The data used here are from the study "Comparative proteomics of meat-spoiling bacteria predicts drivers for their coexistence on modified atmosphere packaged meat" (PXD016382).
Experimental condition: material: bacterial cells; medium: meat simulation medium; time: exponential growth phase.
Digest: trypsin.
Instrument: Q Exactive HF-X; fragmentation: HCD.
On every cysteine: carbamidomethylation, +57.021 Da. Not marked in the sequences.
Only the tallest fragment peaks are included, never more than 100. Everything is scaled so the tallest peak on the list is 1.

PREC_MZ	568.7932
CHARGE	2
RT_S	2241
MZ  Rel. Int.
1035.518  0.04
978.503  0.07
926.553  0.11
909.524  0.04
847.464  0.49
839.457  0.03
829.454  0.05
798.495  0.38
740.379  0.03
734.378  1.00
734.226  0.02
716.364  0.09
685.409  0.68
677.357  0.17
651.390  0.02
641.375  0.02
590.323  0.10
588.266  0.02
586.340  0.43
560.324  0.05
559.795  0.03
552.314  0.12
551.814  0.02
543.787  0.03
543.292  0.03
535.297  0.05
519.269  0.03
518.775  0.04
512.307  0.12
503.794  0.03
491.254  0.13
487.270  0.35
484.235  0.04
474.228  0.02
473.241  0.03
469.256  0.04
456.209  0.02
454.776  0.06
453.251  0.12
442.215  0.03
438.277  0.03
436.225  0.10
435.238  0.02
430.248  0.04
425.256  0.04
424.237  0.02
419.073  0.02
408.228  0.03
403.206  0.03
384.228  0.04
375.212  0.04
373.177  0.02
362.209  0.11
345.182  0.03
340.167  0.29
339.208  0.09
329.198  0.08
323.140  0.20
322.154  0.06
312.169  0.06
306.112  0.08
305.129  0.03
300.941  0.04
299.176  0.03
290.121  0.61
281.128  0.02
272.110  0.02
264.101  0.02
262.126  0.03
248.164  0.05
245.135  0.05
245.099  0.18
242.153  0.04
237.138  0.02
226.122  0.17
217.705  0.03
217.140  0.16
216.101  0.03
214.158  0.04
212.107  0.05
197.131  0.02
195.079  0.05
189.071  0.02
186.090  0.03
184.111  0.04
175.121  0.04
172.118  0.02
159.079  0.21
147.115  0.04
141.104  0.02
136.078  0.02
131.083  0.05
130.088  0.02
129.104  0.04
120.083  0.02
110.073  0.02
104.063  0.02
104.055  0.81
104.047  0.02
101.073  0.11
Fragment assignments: M immonium (104.055), y1-H2O+ (129.104), y1-NH3+ (130.088), a2+ (131.083), y1+ (147.115), b2+ (159.079), internal GM (189.071), internal NT (216.101), internal ML-CO (217.140), internal ML (245.135), y2+ (248.164), a3+ (262.126), b3-H2O+ (272.110), b3+ (290.121), y3-NH3+ (345.182), y3+ (362.209), internal GSVE (373.177), a4+ (375.212), b4+ (403.206), y8++ (424.237), b5-H2O+ (442.215), y4-H2O+ (473.241), y4-NH3+ (474.228), y4+ (491.254), y5+ (590.323), y6+ (677.357), y7-H2O+ (716.364), y7+ (734.378), y8-H2O+ (829.454), y8+ (847.464), y9+ (978.503)
Interpretation: TGMLGSVENTK
ID confidence: 99%
Other possibilities: none close
Formula: C46H81N13O18S; Error: +15.4 ppm; Intensity explained: 47%; Observed mass: 1135.572 Da; Residues whose order the peaks leave open: T1-G2
Probable co-eluting peptide: NPQIVVGTPGR (2+, m/z 569.33): y1+ (175.121), b2+ (212.107), y3+ (329.198), b3+ (340.167), y4+ (430.248), b4+ (453.251), y5+ (487.270), y6+ (586.340), b6+ (651.390), y7+ (685.409), y8+ (798.495), y9+ (926.553)